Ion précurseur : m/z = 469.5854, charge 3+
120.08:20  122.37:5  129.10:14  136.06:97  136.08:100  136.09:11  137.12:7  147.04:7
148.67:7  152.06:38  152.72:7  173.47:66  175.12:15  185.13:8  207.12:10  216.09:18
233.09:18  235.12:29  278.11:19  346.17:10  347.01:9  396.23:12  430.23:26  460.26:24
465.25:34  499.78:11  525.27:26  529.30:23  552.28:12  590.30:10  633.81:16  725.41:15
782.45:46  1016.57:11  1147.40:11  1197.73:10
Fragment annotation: 136.08 Imm-Y; 185.13 y1; 278.11 b2; 430.23 y4; 460.26 y9++; 499.78 y10-H2O++; 529.30 y5; 552.28 b11-H2O++; 725.41 y7; 782.45 y8; 1016.57 y10
ID: YNIPHGPVVGSTR(+10), secure
PTMs: a heavy SILAC label on R13
Chemical formula: C56[13C]6H97N15[15N]4O18
Calculated mass: 1405.7342 Da
Precursor error: +0.1 ppm
Matched intensity: 37%
Precursor neutral mass: 1405.734 Da
Residues the ladder does not order: Y1-N2, P7-V8, G10-T12

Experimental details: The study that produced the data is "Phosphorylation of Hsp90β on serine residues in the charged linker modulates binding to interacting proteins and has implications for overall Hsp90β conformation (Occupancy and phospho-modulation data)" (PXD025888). The sample material stems from Homo sapiens. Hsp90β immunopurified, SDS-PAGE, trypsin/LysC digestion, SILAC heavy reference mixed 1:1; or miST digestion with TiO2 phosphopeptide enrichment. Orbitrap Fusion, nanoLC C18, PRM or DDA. The peptides were measured on Orbitrap Fusion.